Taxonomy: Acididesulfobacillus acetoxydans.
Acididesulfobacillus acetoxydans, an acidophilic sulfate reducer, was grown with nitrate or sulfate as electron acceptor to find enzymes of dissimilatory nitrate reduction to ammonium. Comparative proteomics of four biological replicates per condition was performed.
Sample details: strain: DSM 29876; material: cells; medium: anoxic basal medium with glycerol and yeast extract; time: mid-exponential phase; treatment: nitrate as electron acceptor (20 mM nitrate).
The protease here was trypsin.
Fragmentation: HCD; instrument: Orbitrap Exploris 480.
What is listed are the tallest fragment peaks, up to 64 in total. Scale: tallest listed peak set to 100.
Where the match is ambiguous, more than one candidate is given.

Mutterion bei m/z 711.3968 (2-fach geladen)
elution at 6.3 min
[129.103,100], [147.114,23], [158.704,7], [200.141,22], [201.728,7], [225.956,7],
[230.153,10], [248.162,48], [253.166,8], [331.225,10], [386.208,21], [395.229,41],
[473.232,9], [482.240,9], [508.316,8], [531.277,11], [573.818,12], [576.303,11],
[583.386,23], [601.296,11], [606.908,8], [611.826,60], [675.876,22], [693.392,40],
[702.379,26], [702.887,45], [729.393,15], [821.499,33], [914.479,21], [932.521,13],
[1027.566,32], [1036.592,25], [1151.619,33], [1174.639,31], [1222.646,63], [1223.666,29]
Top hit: AKADSQKGQIFTK, 99%
Monoisotopic mass: 1420.7674 Da | Precursor mass error: +8.2 ppm | Intensity explained: 86% | Cleavages seen: 11 of 12 | Protein: Probable transcriptional regulatory protein DEACI_2344 (DEACI_2344, A0A8S0XXE8) | Residues: 15-27 | Species: Acididesulfobacillus acetoxydans
Fragment annotation:
- 147.114: y1
- 248.162: y2
- 395.229: y3
- 508.316: y4
- 693.392: y6
- 821.499: y7
- 1036.592: y9
- 1151.619: y10
- 576.303: y10^2
- 1222.646: y11
- 611.826: y11^2
- 675.876: y12^2
- 200.141: b2
- 386.208: b4
- 473.232: b5
- 601.296: b6
- 729.393: b7
- 914.479: b9
- 1027.566: b10
- 1174.639: b11
- 129.103: y1-H2O
- 230.153: y2-H2O
- 932.521: y8-NH3
- 253.166: b3-H2O
- 702.379: precursor-H2O^2
- 702.887: precursor-NH3^2